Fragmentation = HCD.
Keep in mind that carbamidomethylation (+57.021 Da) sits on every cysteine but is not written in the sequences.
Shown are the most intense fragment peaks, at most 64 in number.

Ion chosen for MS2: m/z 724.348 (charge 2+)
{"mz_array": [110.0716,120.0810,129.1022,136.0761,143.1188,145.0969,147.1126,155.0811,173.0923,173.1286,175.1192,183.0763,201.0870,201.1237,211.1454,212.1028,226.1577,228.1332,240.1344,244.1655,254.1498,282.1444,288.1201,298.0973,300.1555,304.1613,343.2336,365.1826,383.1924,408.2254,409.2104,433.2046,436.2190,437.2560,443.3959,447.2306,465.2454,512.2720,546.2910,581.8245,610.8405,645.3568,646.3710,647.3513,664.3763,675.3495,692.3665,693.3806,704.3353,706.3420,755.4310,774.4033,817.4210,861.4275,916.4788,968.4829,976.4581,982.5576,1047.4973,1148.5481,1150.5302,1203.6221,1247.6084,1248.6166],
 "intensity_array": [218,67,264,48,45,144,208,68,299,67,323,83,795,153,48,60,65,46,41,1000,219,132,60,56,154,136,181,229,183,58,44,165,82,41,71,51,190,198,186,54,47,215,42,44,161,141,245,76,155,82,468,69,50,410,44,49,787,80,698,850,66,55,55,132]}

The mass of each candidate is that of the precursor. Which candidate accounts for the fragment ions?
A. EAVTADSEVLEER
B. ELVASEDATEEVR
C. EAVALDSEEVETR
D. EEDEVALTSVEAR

It is A, EAVTADSEVLEER. The counts of b and y ions that match are 13 for A, 1 for B, 5 for C and 1 for D.

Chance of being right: 99%
Assignments:
- 173.0923: a2
- 173.1286: int(VT-CO)
- 175.1192: y1
- 183.0763: b2-H2O
- 201.0870: b2
- 201.1237: int(VT)
- 282.1444: b3-H2O
- 288.1201: int(TAD)
- 300.1555: b3
- 304.1613: y2
- 383.1924: b4-H2O
- 433.2046: y3
- 546.2910: y4
- 645.3568: y5
- 774.4033: y6
- 861.4275: y7
- 976.4581: y8
- 1047.4973: y9
- 1148.5481: y10
- 1247.6084: y11